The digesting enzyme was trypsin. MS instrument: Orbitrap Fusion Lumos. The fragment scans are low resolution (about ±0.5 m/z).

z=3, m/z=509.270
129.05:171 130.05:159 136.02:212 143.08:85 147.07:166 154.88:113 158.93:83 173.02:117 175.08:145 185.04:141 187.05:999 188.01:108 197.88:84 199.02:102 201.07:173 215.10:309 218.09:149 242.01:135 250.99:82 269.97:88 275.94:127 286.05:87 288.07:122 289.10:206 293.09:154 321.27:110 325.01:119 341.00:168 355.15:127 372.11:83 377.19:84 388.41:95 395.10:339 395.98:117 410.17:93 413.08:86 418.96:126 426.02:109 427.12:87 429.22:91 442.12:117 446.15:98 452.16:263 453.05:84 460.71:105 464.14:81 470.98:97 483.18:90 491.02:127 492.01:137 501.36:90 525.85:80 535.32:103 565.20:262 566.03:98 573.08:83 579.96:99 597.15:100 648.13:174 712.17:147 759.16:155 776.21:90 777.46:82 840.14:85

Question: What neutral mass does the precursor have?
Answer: The value is 1524.788 Da, the product of (m/z − 1.00728) and 3.

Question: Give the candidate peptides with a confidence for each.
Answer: TLAESALQM(ox)LYAAK 0.99

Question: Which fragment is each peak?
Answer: {"187.05": "a2", "215.10": "b2", "452.16": "y4", "565.20": "y5", "136.02": "imm. Y", "289.10": "y3", "201.07": "y2-NH3", "129.05": "y1-H2O", "147.07": "y1", "218.09": "y2", "566.03": "y5 isotope", "286.05": "b3", "453.05": "y4 isotope"}

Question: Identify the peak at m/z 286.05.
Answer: m/z 286.05 is due to b3, that is, the first 3 residues (TLA), charge 1+.

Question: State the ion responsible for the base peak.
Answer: The peak at m/z 187.05 belongs to a2, i.e. the first 2 residues (TL), charge 1+, minus CO.